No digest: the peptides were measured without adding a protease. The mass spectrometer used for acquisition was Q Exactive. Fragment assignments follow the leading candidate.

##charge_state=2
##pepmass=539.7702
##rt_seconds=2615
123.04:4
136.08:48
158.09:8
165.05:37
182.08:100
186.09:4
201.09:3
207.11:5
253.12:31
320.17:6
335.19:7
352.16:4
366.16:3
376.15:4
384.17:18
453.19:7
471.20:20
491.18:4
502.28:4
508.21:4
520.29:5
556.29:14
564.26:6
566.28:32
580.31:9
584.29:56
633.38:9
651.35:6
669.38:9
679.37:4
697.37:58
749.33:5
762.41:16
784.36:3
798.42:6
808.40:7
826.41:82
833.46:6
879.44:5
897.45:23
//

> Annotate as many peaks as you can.
- y1 +Y, 182.08
- y2 +A, 253.12
- b3 +M(ox)VH, 384.17
- b4 +S, 471.20
- b5 +L, 584.29
- b6 +I, 697.37
- b7 +E, 826.41
- b8 +A, 897.45
- b3-CH4SO, 320.17
- b3-H2O, 366.16
- b4-H2O, 453.19
- b5-CH4SO, 520.29
- b5-H2O, 566.28
- b6-H2O, 679.37
- b7-CH4SO, 762.41
- b7-H2O, 808.40
- b8-CH4SO, 833.46
- b8-H2O, 879.44
- a5, 556.29
- a6, 669.38
- internal EA, 201.09
- Y immonium, 136.08

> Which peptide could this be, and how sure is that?
M(ox)VHSLIEAY, probability 99%

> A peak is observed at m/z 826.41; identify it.
m/z 826.41 is assigned as b7, that is, the first 7 residues (MVHSLIE), charge 1+.